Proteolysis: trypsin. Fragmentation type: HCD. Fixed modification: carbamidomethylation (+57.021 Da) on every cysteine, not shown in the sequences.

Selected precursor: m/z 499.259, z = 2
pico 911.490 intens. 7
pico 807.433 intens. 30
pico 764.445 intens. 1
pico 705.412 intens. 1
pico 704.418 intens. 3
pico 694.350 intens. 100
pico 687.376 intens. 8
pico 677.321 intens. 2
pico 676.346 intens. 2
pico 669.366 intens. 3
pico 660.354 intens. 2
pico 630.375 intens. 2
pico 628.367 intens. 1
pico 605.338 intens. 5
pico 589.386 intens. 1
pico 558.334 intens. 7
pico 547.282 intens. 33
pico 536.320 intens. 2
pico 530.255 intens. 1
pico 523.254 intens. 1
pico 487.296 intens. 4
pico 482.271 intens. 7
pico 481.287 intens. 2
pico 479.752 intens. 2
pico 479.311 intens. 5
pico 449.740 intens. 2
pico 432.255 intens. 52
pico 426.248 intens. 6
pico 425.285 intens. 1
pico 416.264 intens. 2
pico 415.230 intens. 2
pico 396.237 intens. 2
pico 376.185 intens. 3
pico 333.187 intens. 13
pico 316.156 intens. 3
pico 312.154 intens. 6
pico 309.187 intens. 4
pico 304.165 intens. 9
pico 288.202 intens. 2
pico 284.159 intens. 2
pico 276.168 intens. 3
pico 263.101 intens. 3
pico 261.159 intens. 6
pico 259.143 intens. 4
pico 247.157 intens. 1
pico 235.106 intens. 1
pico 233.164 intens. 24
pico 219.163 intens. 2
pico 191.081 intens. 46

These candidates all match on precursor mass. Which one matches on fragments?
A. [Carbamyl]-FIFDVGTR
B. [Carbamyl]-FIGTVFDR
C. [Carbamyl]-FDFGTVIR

Final answer: A, [Carbamyl]-FIFDVGTR. The b and y ion matches total 8 for A, 4 for B and 3 for C.

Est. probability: 0.99
Ion assignments: [(191.081, "b1"), (233.164, "internal-IF-CO"), (235.106, "internal-FD-CO"), (259.143, "y2-NH3"), (261.159, "internal-IF"), (263.101, "internal-FD"), (276.168, "y2"), (304.165, "b2"), (333.187, "y3"), (376.185, "internal-IFD"), (415.230, "y4-NH3"), (432.255, "y4"), (530.255, "y5-NH3"), (547.282, "y5"), (676.346, "y6-H2O"), (677.321, "y6-NH3"), (694.350, "y6"), (807.433, "y7")]